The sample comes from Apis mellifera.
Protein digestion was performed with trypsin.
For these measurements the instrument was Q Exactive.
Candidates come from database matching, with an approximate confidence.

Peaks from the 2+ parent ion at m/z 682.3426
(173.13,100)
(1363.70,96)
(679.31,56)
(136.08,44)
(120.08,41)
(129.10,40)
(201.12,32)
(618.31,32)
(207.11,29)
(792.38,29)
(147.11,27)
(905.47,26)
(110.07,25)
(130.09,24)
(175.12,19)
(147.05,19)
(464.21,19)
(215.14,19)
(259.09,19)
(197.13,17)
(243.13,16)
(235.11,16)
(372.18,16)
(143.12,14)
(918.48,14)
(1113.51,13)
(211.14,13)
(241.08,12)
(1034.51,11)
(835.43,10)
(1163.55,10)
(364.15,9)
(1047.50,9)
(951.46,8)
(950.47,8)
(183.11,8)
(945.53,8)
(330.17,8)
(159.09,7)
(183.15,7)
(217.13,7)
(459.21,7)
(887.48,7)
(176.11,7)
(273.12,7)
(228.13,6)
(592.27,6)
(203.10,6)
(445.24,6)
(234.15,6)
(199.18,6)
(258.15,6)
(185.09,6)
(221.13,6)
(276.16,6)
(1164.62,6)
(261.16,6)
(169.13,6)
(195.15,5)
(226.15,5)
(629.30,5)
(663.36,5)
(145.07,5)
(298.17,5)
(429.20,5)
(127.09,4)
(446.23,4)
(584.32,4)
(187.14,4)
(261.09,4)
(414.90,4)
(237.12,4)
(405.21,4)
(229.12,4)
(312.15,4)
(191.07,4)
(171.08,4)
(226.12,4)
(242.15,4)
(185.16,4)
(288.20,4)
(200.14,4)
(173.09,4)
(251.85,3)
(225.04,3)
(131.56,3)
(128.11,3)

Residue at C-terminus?
Lysine, symbol K.

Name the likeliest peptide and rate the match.
SIEELISQGMEK
Probability correct: 99%
Other candidates: none

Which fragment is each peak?
m/z 129.10: y1-18
m/z 130.09: y1-17
m/z 147.11: y1
m/z 173.13: a2
m/z 183.11: b2-18
m/z 201.12: b2
m/z 258.15: y2-18
m/z 273.12: SQG internal
m/z 276.16: y2
m/z 312.15: b3-18
m/z 330.17: b3
m/z 459.21: b4
m/z 464.21: y4
m/z 592.27: y5
m/z 679.31: y6
m/z 792.38: y7
m/z 905.47: y8
m/z 1034.51: y9
m/z 1163.55: y10

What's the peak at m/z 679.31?
The peak at m/z 679.31 is the ion y6, which here means the last 6 residues (SQGMEK), charge 1+.

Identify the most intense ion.
m/z 173.13 is due to a2, that is, the first 2 residues (SI), charge 1+, minus CO.

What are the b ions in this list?
b2, b3 and b4.

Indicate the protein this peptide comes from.
Large ribosomal subunit protein P2 (725884, A0A7M7G7A1), residues 50 to 61.